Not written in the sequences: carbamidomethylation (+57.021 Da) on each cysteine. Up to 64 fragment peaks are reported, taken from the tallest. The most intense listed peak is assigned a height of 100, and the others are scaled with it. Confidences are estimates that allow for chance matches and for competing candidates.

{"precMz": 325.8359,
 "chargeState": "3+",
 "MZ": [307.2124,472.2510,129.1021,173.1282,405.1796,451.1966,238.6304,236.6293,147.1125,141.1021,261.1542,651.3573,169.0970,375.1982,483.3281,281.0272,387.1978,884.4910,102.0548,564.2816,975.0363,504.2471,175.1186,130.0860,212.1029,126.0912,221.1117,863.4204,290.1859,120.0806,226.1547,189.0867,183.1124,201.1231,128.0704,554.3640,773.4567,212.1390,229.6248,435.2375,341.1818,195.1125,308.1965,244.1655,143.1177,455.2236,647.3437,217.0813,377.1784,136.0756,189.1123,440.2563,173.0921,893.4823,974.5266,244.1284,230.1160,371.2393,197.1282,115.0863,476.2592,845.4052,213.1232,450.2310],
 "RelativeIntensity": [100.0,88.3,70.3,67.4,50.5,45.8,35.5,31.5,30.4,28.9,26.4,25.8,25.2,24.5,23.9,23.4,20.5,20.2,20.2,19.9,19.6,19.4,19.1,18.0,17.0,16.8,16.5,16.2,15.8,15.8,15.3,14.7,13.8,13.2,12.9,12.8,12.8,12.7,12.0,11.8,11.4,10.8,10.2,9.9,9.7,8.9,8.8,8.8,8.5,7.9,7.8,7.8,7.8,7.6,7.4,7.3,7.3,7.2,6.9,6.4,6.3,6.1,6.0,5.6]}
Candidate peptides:
  KM[Oxidation]EVPNNK - 0.99
Elemental formula: C40H70N12O14S | Monoisotopic mass: 974.4855 Da | Precursor mass error: +0.4 ppm | Bonds covered: 5 of 7 | Precursor neutral mass: 974.486 Da
Assignments:
| m/z | ion |
|---|---|
| 102.05 | immonium E |
| 129.10 | y1-H2O |
| 130.09 | y1-NH3 |
| 147.11 | y1 |
| 212.14 | b2-CH4SO |
| 236.63 | y4^2+ |
| 244.13 | y2-NH3 |
| 261.15 | y2 |
| 341.18 | b3-CH4SO |
| 375.20 | y3 |
| 405.18 | b3 |
| 455.22 | y4-NH3 |
| 472.25 | y4 |
| 504.25 | b4 |

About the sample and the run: Sample species: Nicotiana benthamiana. Conditions of this sample: material: leaf nuclear fractions and isolated Cajal bodies; extract: fluorescence-activated sorted nuclei and particles, crosslink reversed; method: label-free, Orbitrap Exploris 480, top20 HCD; pooled peak list. enzyme=trypsin. The peak lists were processed by MaxQuant, which moves fragments of known charge to their 1+ m/z.